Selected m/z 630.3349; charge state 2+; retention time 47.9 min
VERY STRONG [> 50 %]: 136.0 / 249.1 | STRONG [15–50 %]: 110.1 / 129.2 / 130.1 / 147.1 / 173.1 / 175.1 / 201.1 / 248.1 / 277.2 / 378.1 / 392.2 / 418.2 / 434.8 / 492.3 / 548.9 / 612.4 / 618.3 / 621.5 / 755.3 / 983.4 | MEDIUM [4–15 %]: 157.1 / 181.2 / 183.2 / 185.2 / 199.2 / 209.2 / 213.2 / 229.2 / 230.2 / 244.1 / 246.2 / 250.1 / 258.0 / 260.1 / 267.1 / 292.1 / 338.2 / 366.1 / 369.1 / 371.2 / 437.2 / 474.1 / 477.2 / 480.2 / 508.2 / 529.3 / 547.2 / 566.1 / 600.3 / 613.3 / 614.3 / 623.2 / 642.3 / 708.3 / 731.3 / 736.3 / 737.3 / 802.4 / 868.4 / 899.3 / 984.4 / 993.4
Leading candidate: YIDIHAEGITK
Probability: 0.99
Alternative assignments: none close
Mods: none
Molecular formula: C57H90N14O18
Precursor mass error: -0.4 ppm
Precursor neutral mass: 1258.655 Da
Marked peaks:
- y1, 147.1
- y2, 248.1
- y4, 418.2
- y5, 547.2
- y6, 618.3
- y7, 755.3
- y7^2, 378.1
- y8, 868.4
- y8^2, 434.8
- y9, 983.4
- y9^2, 492.3
- y10^2, 548.9
- b2, 277.2
- b3, 392.2
- b5, 642.3
- b8, 899.3
- y1-18, 129.2
- y5-18, 529.3
- y6-18, 600.3
- y7-18^2, 369.1
- b2-17, 260.1
- a2, 249.1
- a4, 477.2
- p-18^2, 621.5
- immonium H, 110.1
- y9+i, 984.4

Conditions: Sample: Salmonella phage SPN3US. The sample: material: cells; medium: M9CA medium with glucose. Digestion protease: trypsin. Data acquired on Orbitrap Fusion Lumos. Fragment masses are of low resolution, good to about 0.5 m/z.